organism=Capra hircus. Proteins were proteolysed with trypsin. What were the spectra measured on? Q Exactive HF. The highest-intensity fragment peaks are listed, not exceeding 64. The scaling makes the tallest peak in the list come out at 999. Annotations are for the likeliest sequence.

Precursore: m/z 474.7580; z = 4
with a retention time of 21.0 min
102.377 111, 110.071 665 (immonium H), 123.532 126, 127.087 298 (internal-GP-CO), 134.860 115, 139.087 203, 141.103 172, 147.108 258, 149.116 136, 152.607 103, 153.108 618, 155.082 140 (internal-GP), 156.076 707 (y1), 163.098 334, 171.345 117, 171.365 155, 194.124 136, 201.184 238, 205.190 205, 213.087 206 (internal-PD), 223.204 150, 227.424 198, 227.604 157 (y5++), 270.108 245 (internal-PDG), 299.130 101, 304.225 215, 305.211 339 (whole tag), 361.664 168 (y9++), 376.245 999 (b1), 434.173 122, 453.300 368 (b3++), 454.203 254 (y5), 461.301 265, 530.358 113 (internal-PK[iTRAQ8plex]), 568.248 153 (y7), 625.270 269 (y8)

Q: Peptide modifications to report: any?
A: Yes, it bears an iTRAQ 8-plex tag on the N-terminus and an iTRAQ 8-plex tag on K3.

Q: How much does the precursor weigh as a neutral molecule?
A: Using (m/z − 1.00728) × 4, the mass is 1895.003 Da.

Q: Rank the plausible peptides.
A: [iTRAQ8plex]-APK[iTRAQ8plex]PDGPGGGPGGSH
ID confidence: 99%